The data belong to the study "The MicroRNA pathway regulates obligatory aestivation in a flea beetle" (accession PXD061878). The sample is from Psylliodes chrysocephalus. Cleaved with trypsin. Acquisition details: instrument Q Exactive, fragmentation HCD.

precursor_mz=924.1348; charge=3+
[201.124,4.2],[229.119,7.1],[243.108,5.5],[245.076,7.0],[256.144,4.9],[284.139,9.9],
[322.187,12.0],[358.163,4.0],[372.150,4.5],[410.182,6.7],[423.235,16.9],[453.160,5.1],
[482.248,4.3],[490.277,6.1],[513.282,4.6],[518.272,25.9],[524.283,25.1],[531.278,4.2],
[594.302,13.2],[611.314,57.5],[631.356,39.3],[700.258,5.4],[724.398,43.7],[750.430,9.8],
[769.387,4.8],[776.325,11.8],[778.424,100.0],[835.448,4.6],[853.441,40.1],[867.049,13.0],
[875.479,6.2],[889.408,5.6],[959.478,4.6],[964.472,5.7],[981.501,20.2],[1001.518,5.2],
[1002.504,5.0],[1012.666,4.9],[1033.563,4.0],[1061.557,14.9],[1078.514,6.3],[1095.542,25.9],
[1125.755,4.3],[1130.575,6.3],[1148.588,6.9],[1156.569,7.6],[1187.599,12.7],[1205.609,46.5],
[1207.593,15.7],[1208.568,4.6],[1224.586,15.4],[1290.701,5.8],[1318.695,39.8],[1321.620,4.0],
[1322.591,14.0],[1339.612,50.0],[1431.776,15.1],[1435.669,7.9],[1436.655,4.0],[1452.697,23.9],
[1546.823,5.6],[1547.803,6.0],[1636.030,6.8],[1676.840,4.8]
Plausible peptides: {"[-17.0265]-QGVLHLFPWSGIIDENQELSTTFR": "secure, 99%"}
Monoisotopic mass: 2769.3762 Da
Error: +2.3 ppm
Bonds covered: 18 of 23
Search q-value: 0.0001
Protein: Proline dehydrogenase (PSYICH_LOCUS14308, A0A9P0D8L2)
Observed mass: 2769.383 Da
Stretches of unproven order: Q1-H5, F23-R24
Assignments: 201.12 [int. LS] | 229.12 [int. ID] | 243.11 [int. NQ] | 245.08 [int. DE] | 256.14 [int. PW-28] | 284.14 [int. PW] | 322.19 [y2] | 358.16 [int. IDE] | 372.15 [int. ENQ] | 423.24 [y3] | 482.25 [y8-18^2] | 490.28 [a5] | 518.27 [b5] | 524.28 [y4] | 531.28 [b9^2] | 594.30 [b11-18^2] | 611.31 [y5] | 631.36 [b6] | 724.40 [y6] | 750.43 [a7] | 778.42 [b7] | 853.44 [y7] | 875.48 [b8] | 959.48 [b17^2] | 964.47 [y8-17] | 981.50 [y8] | 1033.56 [a9] | 1061.56 [b9] | 1078.51 [y9-17] | 1095.54 [y9] | 1130.58 [b10-18] | 1148.59 [b10] | 1187.60 [b11-18] | 1205.61 [b11] | 1224.59 [y10] | 1290.70 [a12] | 1318.70 [b12] | 1322.59 [y11-17] | 1339.61 [y11] | 1431.78 [b13] | 1435.67 [y12-17] | 1452.70 [y12]